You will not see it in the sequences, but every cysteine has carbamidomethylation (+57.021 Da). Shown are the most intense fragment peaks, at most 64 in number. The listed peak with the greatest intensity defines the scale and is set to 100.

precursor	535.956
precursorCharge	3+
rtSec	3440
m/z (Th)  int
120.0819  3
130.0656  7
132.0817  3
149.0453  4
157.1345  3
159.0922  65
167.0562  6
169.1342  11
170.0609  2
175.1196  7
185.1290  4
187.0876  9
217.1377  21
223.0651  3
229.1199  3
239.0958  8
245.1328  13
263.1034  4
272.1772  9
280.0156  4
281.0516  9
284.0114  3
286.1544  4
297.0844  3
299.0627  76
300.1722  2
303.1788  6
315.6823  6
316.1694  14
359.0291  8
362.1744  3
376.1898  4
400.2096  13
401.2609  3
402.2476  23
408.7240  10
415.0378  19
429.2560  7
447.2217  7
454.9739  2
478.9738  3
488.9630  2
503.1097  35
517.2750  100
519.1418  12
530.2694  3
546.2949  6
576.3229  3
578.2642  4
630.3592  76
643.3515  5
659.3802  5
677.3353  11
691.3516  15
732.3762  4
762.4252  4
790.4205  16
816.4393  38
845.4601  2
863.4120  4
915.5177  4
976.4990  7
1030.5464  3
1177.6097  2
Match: IMALFDVWIDVQR
Estimated confidence: 99%
Close rivals: -
Mods: none
Molecular formula: C75H116N18O19S
Intensity explained: 63%
Backbone bonds with an ion: 11 of 12
Neutral mass: 1604.846 Da
Residues the ladder does not order: I1-M2
Peak annotations:
517.28	y4
630.36	y5
159.09	Imm-W
816.44	y6
402.25	y3
217.14	a2
790.42	b7
691.35	b6
316.17	b3
400.21	y6-NH3(2+)
245.13	b2
408.72	y6(2+)
272.18	int WI-CO
976.50	b8
175.12	y1
429.26	b4
303.18	y2
315.68	y5(2+)
263.10	int FD
185.13	int AL
762.43	a7
286.15	y2-NH3
376.19	int LFD
576.32	b5
120.08	Imm-F
229.12	int ID
157.13	int AL-CO
362.17	int FDV
401.26	a4
1177.61	y9
300.17	int WI

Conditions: Species: Homo sapiens. Proteins were cut into peptides with trypsin. How were the ions fragmented? By HCD.